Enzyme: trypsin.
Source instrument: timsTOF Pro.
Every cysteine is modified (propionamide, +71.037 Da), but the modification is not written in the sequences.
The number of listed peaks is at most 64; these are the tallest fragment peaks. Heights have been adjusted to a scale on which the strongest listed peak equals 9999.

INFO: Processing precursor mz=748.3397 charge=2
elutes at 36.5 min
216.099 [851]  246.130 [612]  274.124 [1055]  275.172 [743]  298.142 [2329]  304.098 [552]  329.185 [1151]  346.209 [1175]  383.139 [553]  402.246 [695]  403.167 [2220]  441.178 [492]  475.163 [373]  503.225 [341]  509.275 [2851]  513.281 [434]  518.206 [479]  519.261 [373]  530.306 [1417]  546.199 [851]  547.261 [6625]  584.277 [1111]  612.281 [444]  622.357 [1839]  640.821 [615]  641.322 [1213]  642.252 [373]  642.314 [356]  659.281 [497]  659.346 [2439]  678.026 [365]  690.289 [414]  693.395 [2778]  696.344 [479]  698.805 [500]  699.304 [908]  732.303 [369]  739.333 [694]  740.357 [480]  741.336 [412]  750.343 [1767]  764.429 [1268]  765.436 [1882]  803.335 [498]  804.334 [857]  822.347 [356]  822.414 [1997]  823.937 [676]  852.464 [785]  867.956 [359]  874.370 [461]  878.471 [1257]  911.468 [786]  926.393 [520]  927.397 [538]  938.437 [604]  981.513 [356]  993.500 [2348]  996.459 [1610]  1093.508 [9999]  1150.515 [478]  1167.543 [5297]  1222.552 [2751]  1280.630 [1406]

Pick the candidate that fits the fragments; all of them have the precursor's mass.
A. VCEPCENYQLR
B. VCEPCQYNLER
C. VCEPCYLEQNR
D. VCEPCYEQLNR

D, i.e. VCEPCYEQLNR. The b and y ions that match come to 8 for A, 8 for B, 9 for C and 11 for D.

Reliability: firm
Annotated peaks: 1093.508 y8 | 547.261 y8^2 | 1222.552 y9 | 659.346 y5 | 403.167 b3 | 822.414 y6 | 996.459 y7 | 530.306 y4 | 274.124 b2 | 402.246 y3 | 739.333 parent-18^2 | 246.130 a2 | 304.098 internal CE | 698.805 y10^2 | 513.281 y4-17 | 690.289 y10-17^2 | 642.314 y5-17